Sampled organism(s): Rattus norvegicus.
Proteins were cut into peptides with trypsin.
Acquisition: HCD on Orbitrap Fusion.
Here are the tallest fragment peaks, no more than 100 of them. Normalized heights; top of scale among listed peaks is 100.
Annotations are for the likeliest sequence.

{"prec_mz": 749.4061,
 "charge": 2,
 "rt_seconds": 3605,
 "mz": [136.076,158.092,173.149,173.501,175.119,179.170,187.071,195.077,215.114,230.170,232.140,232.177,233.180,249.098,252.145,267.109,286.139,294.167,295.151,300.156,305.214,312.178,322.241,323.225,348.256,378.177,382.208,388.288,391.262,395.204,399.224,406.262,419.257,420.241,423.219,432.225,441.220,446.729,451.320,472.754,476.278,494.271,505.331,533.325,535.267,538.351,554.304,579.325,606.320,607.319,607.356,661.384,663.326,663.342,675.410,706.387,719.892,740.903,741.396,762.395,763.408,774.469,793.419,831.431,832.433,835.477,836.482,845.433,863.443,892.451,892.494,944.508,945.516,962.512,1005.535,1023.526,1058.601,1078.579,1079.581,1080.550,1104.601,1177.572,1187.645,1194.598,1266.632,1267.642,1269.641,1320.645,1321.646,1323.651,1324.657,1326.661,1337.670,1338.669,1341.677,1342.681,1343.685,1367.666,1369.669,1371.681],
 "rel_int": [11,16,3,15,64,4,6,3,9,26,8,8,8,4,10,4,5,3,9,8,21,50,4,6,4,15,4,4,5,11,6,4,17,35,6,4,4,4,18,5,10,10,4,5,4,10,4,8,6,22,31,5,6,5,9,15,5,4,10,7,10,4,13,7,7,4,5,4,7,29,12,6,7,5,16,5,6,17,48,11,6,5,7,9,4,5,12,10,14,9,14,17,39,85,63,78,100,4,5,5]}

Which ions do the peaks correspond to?
175.12 y1 +R, 312.18 y2 +H, 441.22 y3 +E, 554.30 y4 +L, 835.48 y7 +PAL, 892.49 y8 +G, 1078.58 y9 +W, 420.24 b1 +(+304.21)-D, 606.32 b2 +W, 663.34 b3 +G, 831.43 b5 +PA, 944.51 b6 +L, 158.09 y1-NH3, 294.17 y2-H2O, 295.15 y2-NH3, 740.90 parent-NH3 2+, 305.21 intact tag, 945.52 b6 iso1

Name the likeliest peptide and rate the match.
- (+304.21)-DWGPALLEHR - 0.99

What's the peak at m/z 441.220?
The ion y3 accounts for m/z 441.220: the last 3 residues (EHR), charge 1+.

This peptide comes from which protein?
Sodium- and chloride-dependent glycine transporter 1 (Slc6a9, P28572), residues 585 to 594.